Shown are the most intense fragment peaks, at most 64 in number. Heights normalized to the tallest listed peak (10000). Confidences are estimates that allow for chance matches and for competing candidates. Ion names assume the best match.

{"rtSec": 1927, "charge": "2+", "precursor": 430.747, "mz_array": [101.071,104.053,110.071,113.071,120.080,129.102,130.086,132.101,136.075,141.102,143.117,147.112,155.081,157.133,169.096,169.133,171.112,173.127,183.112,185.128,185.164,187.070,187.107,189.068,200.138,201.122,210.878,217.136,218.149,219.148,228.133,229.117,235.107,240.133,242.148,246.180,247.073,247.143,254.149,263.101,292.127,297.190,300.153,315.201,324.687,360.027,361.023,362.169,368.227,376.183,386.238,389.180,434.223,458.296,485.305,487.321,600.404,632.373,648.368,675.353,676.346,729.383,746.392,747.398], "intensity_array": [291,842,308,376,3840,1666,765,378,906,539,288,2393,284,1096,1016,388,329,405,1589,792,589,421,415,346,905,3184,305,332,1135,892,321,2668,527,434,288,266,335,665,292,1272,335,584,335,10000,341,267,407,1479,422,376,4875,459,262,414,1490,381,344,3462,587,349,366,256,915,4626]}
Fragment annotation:
147.112  y(1)+ +K
218.149  y(2)+ +A
315.201  y(3)+ +P
386.238  y(4)+ +A
485.305  y(5)+ +V
632.373  y(6)+ +F
747.398  y(7)+ +D
229.117  b(2)+ +ID
376.183  b(3)+ +F
129.102  y(1)-H2O+
130.086  y(1)-NH3+
200.138  y(2)-H2O+
297.190  y(3)-H2O+
368.227  y(4)-H2O+
729.383  y(7)-H2O+
201.122  a(2)+
141.102  int. AP-CO
143.117  int. VA-CO
169.096  int. AP
171.112  int. VA
219.148  int. FV-CO
235.107  int. DF-CO
240.133  int. APA
247.143  int. FV
263.101  int. DF
362.169  int. DFV
120.080  immonium F
ID: IDFVAPAK [0.99]
Modified residues: none; Formula: C41H65N9O11; Calculated mass: 859.4804 Da; Protein match: dihydropyrimidinase (LOC116307765, A0A6P8JAU8); Protein positions: 99-106; Specificity: one end was not made by the enzyme

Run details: The sample was obtained from Actinia fragacea. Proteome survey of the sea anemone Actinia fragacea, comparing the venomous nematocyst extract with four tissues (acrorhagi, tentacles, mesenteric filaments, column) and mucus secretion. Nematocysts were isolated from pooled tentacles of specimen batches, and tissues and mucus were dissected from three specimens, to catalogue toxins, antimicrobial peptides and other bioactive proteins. Recorded for this sample: extract: SDT buffer protein extract, trypsin digest. Enzymatic digestion was performed using trypsin. How were the spectra acquired? On Q Exactive HF, using HCD.